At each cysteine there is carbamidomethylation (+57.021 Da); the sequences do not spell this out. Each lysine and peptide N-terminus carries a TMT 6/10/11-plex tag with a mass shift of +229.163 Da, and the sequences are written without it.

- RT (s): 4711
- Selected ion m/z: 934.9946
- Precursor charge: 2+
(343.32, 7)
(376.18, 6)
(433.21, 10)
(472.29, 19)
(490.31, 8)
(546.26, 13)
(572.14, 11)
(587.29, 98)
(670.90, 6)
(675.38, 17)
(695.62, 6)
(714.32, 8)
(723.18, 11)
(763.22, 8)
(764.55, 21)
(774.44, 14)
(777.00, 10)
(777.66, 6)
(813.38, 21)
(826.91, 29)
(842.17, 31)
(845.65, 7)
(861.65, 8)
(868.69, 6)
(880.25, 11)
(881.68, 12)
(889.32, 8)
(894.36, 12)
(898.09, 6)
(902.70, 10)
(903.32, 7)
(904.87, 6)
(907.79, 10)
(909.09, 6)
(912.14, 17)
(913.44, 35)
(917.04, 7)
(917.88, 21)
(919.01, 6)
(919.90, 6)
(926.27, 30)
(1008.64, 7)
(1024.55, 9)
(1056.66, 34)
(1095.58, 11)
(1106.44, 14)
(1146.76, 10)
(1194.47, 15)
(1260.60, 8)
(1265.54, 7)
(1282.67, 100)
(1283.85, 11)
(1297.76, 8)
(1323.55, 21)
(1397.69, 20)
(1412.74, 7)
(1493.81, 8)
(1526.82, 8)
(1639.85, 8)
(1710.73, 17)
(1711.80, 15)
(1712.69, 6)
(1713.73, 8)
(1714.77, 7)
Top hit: LEN[Deamidated]CNYAVELGK
Estimated confidence: strong, 90%
Close rivals: IEN[Deamidated]CNYAVELGK (very weak, 10%)
These differ only by I and L, which have the same mass.
Mass error: -0.5 ppm
Precursor neutral mass: 1867.975 Da
Residues whose order the peaks leave open: C4-N5
Explained peaks for the first candidate: b1 (343.32), y1 (376.18), y2 (433.21), b2 (472.29), y3 (546.26), b3 (587.29), y4 (675.38), y5 (774.44), y6 (845.65), p-18^2 (926.27), y7 (1008.64), b6 (1024.55), b7 (1095.58), b8 (1194.47), y9-17 (1265.54), y9 (1282.67), y9 M+1 (1283.85), b9 (1323.55), y10 (1397.69), b11 (1493.81), y11 (1526.82)

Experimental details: Organism of origin: Homo sapiens. Peptides were generated by digestion with trypsin. How were the spectra acquired? On Orbitrap Fusion Lumos, using CID. Fragments were measured at unit resolution, so match them within 0.5 m/z.